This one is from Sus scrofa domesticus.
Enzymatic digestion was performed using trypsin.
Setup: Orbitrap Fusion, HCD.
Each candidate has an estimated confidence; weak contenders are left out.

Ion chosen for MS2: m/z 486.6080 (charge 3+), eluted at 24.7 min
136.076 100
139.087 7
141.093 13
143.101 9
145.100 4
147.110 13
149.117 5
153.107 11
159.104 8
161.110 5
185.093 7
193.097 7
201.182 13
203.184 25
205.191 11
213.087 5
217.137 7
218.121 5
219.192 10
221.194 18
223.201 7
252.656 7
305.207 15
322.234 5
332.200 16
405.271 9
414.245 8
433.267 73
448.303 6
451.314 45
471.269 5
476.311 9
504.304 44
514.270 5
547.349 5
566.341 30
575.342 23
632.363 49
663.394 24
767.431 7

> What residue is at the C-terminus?
Residue: lysine (K).

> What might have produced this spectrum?
[+304.2054]-QAAGYPDK[+304.2054] (confidence 99%)

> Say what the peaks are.
136.076 = imm. Y; 185.093 = PD-CO internal; 213.087 = PD internal; 332.200 = y3(2+); 405.271 = a1; 433.267 = b1; 451.314 = y1; 476.311 = a2; 504.304 = b2; 547.349 = a3; 566.341 = y2; 575.342 = b3; 632.363 = b4; 663.394 = y3